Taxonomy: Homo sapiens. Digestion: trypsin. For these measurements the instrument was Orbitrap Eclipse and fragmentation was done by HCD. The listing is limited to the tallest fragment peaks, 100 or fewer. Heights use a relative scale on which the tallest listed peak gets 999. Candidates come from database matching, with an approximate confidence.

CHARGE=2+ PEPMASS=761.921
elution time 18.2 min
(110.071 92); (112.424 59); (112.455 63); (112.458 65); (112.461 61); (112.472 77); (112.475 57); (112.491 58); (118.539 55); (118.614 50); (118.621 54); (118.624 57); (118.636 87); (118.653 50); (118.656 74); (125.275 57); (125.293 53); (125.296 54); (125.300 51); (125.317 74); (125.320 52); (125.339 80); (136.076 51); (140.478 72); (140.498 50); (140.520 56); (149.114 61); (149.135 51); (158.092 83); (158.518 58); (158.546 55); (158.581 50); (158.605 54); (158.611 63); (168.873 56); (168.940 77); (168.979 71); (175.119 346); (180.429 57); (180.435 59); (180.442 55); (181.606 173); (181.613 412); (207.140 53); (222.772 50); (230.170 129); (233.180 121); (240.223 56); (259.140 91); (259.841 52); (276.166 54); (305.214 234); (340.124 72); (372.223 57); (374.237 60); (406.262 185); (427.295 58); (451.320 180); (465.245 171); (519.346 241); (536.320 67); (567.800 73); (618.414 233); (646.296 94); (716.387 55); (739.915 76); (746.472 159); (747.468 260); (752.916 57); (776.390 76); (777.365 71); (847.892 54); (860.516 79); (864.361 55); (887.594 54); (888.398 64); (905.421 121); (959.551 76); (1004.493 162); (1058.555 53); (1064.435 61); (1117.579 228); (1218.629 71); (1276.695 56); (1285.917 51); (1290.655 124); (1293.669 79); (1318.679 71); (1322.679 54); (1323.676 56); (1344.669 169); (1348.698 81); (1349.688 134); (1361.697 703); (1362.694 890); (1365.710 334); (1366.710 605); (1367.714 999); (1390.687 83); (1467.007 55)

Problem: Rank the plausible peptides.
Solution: (+304.21)-TLVQNNC(+57.02)LTR - almost certain, 99%

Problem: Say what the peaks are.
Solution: 158.092 is y1-NH3, 175.119 is y1, 259.140 is y2-NH3, 276.166 is y2, 305.214 is cleaved tag, 372.223 is y3-NH3, 406.262 is b1, 519.346 is b2, 618.414 is b3, 646.296 is y5-NH3, 746.472 is b4, 752.916 is precursor-H2O++, 777.365 is y6, 860.516 is b5, 888.398 is y7-NH3, 905.421 is y7, 1004.493 is y8, 1117.579 is y9

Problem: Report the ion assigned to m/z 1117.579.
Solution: m/z 1117.579 = y9; the last 9 residues (LVQNNCLTR), charge 1+.

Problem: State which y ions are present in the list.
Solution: y1, y2, y6, y7, y8 and y9.

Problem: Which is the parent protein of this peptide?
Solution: SWI/SNF complex subunit SMARCC1 (SMARCC1, Q92922), residues 158 to 167.

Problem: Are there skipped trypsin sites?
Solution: The peptide contains none.